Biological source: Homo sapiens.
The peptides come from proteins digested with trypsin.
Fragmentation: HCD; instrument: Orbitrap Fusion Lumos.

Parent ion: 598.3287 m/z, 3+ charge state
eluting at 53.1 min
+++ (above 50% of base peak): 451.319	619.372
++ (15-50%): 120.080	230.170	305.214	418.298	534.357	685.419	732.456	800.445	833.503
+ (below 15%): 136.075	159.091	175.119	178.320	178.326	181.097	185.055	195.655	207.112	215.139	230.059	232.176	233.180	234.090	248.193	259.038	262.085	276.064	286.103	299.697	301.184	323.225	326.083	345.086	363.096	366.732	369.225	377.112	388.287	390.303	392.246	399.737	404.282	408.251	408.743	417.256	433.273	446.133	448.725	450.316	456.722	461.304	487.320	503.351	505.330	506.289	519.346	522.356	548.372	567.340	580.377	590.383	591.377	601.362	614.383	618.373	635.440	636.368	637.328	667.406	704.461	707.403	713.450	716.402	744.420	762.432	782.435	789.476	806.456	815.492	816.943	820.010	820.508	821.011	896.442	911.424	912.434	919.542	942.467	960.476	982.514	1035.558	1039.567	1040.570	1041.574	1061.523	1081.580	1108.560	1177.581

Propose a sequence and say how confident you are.
1) (+304.21)-ISNITC(+57.02)DSFK(+304.21) | very strong

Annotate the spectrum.
120.080 Imm-F, 215.139 internal-IT, 234.090 internal-TC(+57.02)-CO, 262.085 internal-TC(+57.02), 276.064 internal-C(+57.02)D, 299.697 y2^2, 305.214 tag ion, 345.086 internal-C(+57.02)DS-H2O, 363.096 internal-C(+57.02)DS, 377.112 internal-TC(+57.02)D, 390.303 a1, 418.298 b1, 451.319 y1, 487.320 b2-H2O, 505.330 b2, 580.377 y2-H2O, 591.377 a3, 601.362 b3-H2O, 619.372 b3, 667.406 y3-H2O, 685.419 y3, 704.461 a4, 732.456 b4, 782.435 y4-H2O, 800.445 y4, 815.492 b5-H2O, 833.503 b5, 942.467 y5-H2O, 960.476 y5, 1061.523 y6, 1108.560 b7, 1177.581 b8-H2O

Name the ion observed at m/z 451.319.
Ion y1 is the peak at m/z 451.319: the last residue (K), charge 1+.

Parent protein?
Phytanoyl-CoA hydroxylase-interacting protein-like (PHYHIPL, Q96FC7), residues 58 to 67.

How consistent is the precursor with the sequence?
Theoretical m/z 598.3301; mass error -2.4 ppm.